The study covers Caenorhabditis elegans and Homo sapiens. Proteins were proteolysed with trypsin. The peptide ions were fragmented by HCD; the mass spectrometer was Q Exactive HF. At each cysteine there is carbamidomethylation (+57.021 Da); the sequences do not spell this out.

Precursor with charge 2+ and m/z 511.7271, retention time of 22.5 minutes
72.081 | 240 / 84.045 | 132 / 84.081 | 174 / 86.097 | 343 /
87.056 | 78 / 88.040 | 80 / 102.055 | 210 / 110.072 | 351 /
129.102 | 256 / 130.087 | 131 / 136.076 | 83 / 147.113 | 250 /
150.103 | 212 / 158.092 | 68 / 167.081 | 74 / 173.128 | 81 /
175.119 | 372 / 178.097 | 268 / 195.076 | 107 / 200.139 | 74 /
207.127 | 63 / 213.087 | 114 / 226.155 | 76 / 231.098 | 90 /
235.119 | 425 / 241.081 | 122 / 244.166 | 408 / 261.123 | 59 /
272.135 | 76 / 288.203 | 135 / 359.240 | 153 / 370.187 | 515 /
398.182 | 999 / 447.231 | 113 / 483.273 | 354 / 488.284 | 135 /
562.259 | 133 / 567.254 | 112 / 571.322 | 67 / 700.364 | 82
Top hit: EEEM[Oxidation]EALR (confidence 99%)
Modified residues: oxidation on M4; Theoretical neutral mass: 1021.4386 Da; Precursor error: +1.0 ppm; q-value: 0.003; Protein match: Paramyosin (unc-15, P10567); Organism: Caenorhabditis elegans; Order taken from the database: E1-M4
Interpreted peaks:
84.045  imm. E-H2O
86.097  imm. L/I
102.055  a1
158.092  y1-NH3
175.119  y1
231.098  a2
241.081  b2-H2O
288.203  y2
359.240  y3
488.284  y4
571.322  y5-CH4SO
700.364  y6-CH4SO